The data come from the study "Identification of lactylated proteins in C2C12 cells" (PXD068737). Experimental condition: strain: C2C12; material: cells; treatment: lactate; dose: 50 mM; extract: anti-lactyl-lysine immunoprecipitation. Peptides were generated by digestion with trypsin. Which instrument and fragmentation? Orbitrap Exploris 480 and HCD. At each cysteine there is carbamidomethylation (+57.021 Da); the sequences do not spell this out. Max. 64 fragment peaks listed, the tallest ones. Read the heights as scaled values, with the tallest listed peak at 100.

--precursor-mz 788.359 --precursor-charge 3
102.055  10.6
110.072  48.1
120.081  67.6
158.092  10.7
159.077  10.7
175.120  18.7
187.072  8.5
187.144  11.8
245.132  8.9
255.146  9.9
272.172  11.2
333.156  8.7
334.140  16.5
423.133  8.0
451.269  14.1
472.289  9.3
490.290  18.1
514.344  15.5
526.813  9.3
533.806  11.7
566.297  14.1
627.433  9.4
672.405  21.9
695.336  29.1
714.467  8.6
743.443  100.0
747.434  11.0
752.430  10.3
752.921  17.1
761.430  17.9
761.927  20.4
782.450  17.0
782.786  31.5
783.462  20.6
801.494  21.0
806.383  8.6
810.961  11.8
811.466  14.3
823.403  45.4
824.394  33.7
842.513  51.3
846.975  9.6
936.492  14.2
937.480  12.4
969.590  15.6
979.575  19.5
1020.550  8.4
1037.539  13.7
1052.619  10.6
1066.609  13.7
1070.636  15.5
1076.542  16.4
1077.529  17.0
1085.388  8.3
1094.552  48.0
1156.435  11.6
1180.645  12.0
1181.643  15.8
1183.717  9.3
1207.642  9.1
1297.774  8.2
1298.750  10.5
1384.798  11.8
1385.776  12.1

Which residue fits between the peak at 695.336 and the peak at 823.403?
Here the gap is 128.067, a match for glutamine (Q) with its residue mass of 128.059.

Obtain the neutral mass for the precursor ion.
2362.055 Da. Working: subtract the proton mass 1.00728 from the m/z, then multiply by 3.

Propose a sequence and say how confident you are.
#1 N[+0.9840]AFACFDEEAIGTIQEDYLR, probability 95%

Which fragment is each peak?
{"y(1)": 175.120, "y(3)": 451.269, "y(4)": 566.297, "y(5)": 695.336, "y(6)": 823.403, "y(7)": 936.492, "y(8)": 1037.539, "y(9)": 1094.552, "y(10)": 1207.642, "b(2)": 187.072, "b(3)": 334.140, "b(9)": 1085.388, "b(10)": 1156.435, "y(1)-NH3": 158.092, "y(6)-NH3": 806.383, "y(9)-H2O": 1076.542, "y(9)-NH3": 1077.529, "a(2)": 159.077, "int CFD": 423.133, "E immonium": 102.055, "F immonium": 120.081}

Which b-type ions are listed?
b2, b3, b9 and b10.

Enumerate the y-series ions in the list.
y1, y3, y4, y5, y6, y7, y8, y9 and y10.

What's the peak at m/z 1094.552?
At m/z 1094.552: y(9), corresponding to the last 9 residues (GTIQEDYLR), charge 1+.